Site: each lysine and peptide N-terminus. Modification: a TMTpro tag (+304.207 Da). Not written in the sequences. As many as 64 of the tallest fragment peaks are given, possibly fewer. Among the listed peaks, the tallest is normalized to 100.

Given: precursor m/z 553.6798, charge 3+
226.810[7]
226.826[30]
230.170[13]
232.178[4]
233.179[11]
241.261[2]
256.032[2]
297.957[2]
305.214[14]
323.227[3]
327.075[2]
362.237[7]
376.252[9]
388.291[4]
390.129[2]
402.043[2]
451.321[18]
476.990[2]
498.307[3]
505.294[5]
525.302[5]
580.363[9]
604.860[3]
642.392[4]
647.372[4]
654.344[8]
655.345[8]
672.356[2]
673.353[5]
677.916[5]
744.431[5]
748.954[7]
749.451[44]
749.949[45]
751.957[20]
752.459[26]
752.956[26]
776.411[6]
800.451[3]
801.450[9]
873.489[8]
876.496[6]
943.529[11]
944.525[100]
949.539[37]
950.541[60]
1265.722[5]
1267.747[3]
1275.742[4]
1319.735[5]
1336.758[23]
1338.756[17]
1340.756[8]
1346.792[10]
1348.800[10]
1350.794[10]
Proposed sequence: AEAAEKK
Confidence in the match: fairly confident
Alternative assignments: -
Theoretical neutral mass: 1658.0185 Da; Precursor error: -0.5 ppm; Bonds covered: 5 of 6; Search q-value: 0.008; Protein: Acyl-coenzyme A dehydrogenase (Bd2174, Q6ML47); Species: Bdellovibrio bacteriovorus; Precursor neutral mass: 1658.018 Da
Fragment annotation:
| m/z | ion |
|---|---|
| 305.214 | intact tag |
| 376.252 | b1 |
| 451.321 | y1 |
| 505.294 | b2 |
| 604.860 | b6(2+) |
| 642.392 | y6(2+) |
| 647.372 | b4 |
| 776.411 | b5 |

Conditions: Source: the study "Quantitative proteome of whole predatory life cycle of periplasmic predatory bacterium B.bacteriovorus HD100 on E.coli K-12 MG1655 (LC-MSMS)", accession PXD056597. The sample was obtained from Bdellovibrio bacteriovorus HD100. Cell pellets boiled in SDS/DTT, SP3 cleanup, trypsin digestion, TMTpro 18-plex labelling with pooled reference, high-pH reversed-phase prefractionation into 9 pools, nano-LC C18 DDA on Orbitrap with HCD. Experimental condition: strain: HD100 and K-12 MG1655; material: cell pellet; genotype: wild type; medium: Ca/HEPES buffer. Enzymatic digestion was performed using trypsin. The instrument used was Orbitrap Fusion Lumos.